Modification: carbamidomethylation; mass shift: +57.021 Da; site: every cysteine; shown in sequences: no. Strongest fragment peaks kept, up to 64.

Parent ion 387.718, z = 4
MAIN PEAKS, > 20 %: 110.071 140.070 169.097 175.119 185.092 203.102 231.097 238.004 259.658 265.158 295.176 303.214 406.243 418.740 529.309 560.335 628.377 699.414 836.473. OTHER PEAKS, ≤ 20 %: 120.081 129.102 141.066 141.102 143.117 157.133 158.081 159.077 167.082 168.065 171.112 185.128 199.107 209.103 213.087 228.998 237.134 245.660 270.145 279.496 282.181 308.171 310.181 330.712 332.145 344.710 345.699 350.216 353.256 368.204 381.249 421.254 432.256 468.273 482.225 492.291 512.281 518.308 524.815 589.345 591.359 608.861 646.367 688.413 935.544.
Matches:
* TETPAIVHAVPEKR: 0.99
Modifications: none; Elemental formula: C68H114N20O21; Calculated mass: 1546.8467 Da; Cleavages seen: 12 of 13; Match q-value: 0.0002; Order not fixed by the main ion series: T1-E2
Assigned peaks: y1 at 175.119 | y2 at 303.214 | y3 at 432.256 | y4 at 529.309 | y4++ at 265.158 | y5 at 628.377 | y6 at 699.414 | y7 at 836.473 | y7++ at 418.740 | y7+++ at 279.496 | y8 at 935.544 | y8++ at 468.273 | y9++ at 524.815 | y10++ at 560.335 | y11++ at 608.861 | y11+++ at 406.243 | b2 at 231.097 | b3 at 332.145 | y4-NH3 at 512.281 | b2-H2O at 213.087 | b5-H2O at 482.225 | a2 at 203.102 | int PA-CO at 141.102 | int AV-CO at 143.117 | int AI-CO at 157.133 | int PA at 169.097 | int AV at 171.112 | int AI at 185.128 | int TP at 199.107 | int HA at 209.103 | int VH at 237.134 | int TPA at 270.145 | int PAI at 282.181 | int VHA at 308.171 | int IVH at 350.216 | int PAIV at 381.249 | int AIVH at 421.254 | int PAIVH at 518.308 | int PAIVHA at 589.345 | imm(H) at 110.071

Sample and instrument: Alkaline extraction (pH 12.5), acid precipitation (pH 4.5), resolubilization at pH 7.2, 3 kDa ultrafiltration; DTT/IAA, S-trap trypsin digestion; nanoLC C18 100-min gradient, Orbitrap Exploris 480 DDA. Sample conditions: organism: Glycine max; material: soybean protein isolate; extract: alkaline extraction, acid precipitation, soluble at pH 7.2, ultrafiltration 3 kDa. Protein digestion was performed with trypsin. Peptides were fragmented with HCD and the spectra were recorded on Orbitrap Exploris 480.